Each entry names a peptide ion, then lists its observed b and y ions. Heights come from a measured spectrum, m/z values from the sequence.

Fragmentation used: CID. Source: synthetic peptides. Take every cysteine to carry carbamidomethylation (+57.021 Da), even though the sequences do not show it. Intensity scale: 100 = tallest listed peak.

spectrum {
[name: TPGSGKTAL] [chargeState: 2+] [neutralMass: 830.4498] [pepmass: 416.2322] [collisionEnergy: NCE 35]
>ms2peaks
132.1019: 3.0 y1
199.1077: 15.0 b2
203.1390: 2.0 y2
256.1292: 3.0 b3
315.1663: 1.0 b7++
343.1612: 5.0 b4
350.6848: 9.0 b8++
365.7083: 100.0 y8++
489.3031: 9.0 y5
528.2776: 5.0 b6
576.3351: 7.0 y6
629.3253: 2.0 b7
633.3566: 41.0 y7
700.3624: 9.0 b8
730.4094: 3.0 y8
}

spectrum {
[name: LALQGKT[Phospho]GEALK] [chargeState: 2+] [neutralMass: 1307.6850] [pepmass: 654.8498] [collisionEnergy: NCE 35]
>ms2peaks
185.1284: 3.0 b2
260.1969: 13.0 y2
298.2125: 17.0 b3
331.2340: 45.0 y3
349.6597: 2.0 y6++
396.7044: 3.0 b7++
413.7072: 3.0 y7++
425.2151: 3.0 b8++
426.2711: 29.0 b4
442.2179: 11.0 y8++
460.2766: 6.0 y4
483.2926: 10.0 b5
489.7364: 7.0 b9++
517.2980: 80.0 y5
525.2550: 12.0 b10++
562.7892: 100.0 y10++
581.7970: 7.0 b11++
598.3077: 56.0 y11++
611.3875: 58.0 b6
698.3121: 13.0 y6
792.4016: 6.0 b7
826.4070: 10.0 y7
849.4230: 5.0 b8
883.4285: 90.0 y8
978.4656: 35.0 b9
1049.5027: 24.0 b10
1124.5712: 9.0 y10
1162.5868: 34.0 b11
1195.6083: 1.0 y11
}

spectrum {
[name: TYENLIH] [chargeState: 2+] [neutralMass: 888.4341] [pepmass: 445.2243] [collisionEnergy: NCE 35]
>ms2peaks
156.0768: 3.0 y1
265.1183: 32.0 b2
269.1608: 4.0 y2
382.2449: 2.0 y3
394.1609: 10.0 b3
496.2878: 13.0 y4
508.2038: 1.0 b4
621.2878: 2.0 b5
625.3304: 100.0 y5
734.3719: 2.0 b6
788.3937: 3.0 y6
}

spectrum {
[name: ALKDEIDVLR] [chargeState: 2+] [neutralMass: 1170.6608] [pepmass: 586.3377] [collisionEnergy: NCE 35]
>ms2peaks
175.1190: 2.0 y1
185.1284: 1.0 b2
288.2030: 4.0 y2
313.2234: 3.0 b3
387.2714: 25.0 y3
428.2504: 10.0 b4
494.2771: 100.0 y8++
502.2984: 14.0 y4
550.8192: 12.0 y9++
557.2930: 7.0 b5
615.3824: 16.0 y5
670.3770: 7.0 b6
744.4250: 25.0 y6
785.4039: 16.0 b7
859.4520: 80.0 y7
884.4724: 4.0 b8
987.5469: 16.0 y8
997.5565: 4.0 b9
}

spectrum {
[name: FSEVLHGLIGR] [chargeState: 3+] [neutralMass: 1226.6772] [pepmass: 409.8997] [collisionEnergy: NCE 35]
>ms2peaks
232.1404: 1.0 y2
235.1077: 13.0 b2
326.6981: 7.0 y6++
345.2245: 3.0 y3
357.1845: 4.0 b6++
364.1503: 2.0 b3
383.2401: 7.0 y7++
432.7743: 10.0 y8++
463.2187: 2.0 b4
497.2956: 100.0 y9++
498.7793: 18.0 b9++
515.3300: 8.0 y5
540.8116: 97.0 y10++
576.3028: 1.0 b5
652.3889: 2.0 y6
}

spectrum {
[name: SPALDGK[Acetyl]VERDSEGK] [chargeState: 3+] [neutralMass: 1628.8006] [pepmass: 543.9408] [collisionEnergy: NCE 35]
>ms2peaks
185.0921: 7.0 b2
204.1343: 5.0 y2
256.1292: 11.0 b3
346.1721: 2.0 y6++
369.2133: 5.0 b4
410.6934: 1.0 y7++
420.2089: 4.0 y4
460.2276: 2.0 y8++
484.2402: 5.0 b5
535.2358: 2.0 y5
573.7911: 27.0 y10++
605.8068: 5.0 b11++
631.3046: 83.0 y11++
649.3228: 1.0 b12++
687.8466: 46.0 y12++
691.3369: 1.0 y6
713.8441: 10.0 b13++
723.3652: 100.0 y13++
742.3548: 2.0 b14++
771.8915: 4.0 y14++
}